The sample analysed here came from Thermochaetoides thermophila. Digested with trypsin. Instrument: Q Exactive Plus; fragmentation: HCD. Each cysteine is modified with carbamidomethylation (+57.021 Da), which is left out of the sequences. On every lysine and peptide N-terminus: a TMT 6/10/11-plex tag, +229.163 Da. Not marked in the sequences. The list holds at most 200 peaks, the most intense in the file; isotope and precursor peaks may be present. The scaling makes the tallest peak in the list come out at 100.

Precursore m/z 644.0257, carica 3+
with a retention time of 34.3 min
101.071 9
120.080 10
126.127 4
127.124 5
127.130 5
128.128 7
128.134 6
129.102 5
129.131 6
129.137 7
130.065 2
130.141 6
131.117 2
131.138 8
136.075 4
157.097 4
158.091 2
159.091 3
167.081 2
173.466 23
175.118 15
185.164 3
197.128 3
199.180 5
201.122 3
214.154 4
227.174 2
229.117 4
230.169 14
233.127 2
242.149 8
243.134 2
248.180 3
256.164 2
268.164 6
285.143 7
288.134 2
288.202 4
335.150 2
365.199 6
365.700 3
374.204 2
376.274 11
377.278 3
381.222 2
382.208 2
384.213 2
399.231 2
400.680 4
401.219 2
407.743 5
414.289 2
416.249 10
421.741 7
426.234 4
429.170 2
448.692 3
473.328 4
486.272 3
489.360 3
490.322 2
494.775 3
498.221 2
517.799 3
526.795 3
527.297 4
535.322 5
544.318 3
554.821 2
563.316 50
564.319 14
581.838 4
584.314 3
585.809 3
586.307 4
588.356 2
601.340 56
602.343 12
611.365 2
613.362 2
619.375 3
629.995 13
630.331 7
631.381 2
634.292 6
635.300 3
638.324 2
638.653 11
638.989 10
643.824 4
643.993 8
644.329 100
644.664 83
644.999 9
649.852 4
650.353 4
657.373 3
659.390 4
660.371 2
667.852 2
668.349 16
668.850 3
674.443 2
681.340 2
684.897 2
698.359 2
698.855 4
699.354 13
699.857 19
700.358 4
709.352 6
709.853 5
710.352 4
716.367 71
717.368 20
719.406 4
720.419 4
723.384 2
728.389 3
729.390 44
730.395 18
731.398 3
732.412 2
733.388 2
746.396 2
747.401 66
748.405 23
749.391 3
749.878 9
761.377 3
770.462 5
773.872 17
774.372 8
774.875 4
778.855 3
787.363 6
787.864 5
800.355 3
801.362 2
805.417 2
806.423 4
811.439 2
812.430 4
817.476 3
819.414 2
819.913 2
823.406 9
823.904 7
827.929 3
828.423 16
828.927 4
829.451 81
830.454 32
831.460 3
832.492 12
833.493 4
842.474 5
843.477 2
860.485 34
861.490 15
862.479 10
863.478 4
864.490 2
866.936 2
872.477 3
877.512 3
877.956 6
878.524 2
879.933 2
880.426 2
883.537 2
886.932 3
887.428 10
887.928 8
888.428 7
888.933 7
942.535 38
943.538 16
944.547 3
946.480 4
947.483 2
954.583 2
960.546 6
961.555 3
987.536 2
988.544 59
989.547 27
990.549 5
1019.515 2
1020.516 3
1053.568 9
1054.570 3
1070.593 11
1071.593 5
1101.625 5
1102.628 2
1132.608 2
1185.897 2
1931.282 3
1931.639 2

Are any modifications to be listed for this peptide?
No, none to report.

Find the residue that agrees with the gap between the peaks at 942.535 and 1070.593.
The residue matching the gap of 128.058 is glutamine (Q), residue mass 128.059.

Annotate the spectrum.
m/z 175.118: y1 +R
m/z 288.202: y2 +I
m/z 544.318: y4 +QQ
m/z 601.340: y5 +G
m/z 716.367: y6 +D
m/z 829.451: y7 +L
m/z 942.535: y8 +I
m/z 1070.593: y9 +Q
m/z 416.249: b1 +W
m/z 563.316: b2 +F
m/z 660.371: b3 +P
m/z 747.401: b4 +S
m/z 860.485: b5 +L
m/z 988.544: b6 +Q
m/z 1101.625: b7 +I
m/z 158.091: y1-NH3
m/z 399.231: y3-NH3
m/z 527.297: y4-NH3
m/z 584.314: y5-NH3
m/z 698.359: y6-H2O
m/z 811.439: y7-H2O
m/z 812.430: y7-NH3
m/z 1053.568: y9-NH3
m/z 526.795: y9-H2O^2
m/z 729.390: b4-H2O
m/z 842.474: b5-H2O
m/z 535.322: a2
m/z 719.406: a4
m/z 832.492: a5
m/z 960.546: a6
m/z 199.180: internal IL-CO
m/z 201.122: internal SL
m/z 214.154: internal LQ-CO
m/z 227.174: internal IL
m/z 229.117: internal LD
m/z 242.149: internal LQ
m/z 426.234: internal PSLQ
m/z 429.170: internal DGQQ
m/z 101.071: Q immonium
m/z 120.080: F immonium
m/z 159.091: W immonium
m/z 230.169: whole tag
m/z 126.127: tag reporter
m/z 127.124: tag reporter
m/z 127.130: tag reporter
m/z 128.128: tag reporter
m/z 128.134: tag reporter
m/z 129.131: tag reporter
m/z 129.137: tag reporter
m/z 130.141: tag reporter
m/z 131.138: tag reporter
m/z 564.319: b2+i
m/z 602.343: y5+i
m/z 717.368: y6+i
m/z 730.395: b4-H2O+i
m/z 731.398: b4-H2O+2i
m/z 748.405: b4+i
m/z 830.454: y7+i
m/z 831.460: y7+2i
m/z 833.493: a5+i
m/z 843.477: b5-H2O+i
m/z 861.490: b5+i
m/z 943.538: y8+i
m/z 944.547: y8+2i
m/z 961.555: a6+i
m/z 989.547: b6+i
m/z 990.549: b6+2i
m/z 1054.570: y9-NH3+i
m/z 1071.593: y9+i
m/z 1102.628: b7+i

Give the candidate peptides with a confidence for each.
1. WFPSLQILDGQQIR, probability 99%

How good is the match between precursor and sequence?
The mass error is -6.3 ppm, as the calculated m/z is 644.0298.

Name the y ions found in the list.
y1, y2, y4, y5, y6, y7, y8 and y9.

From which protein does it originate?
mRNA export factor MEX67 (CTHT_0059630, G0SET4, Chaetomium thermophilum), residues 338 to 351.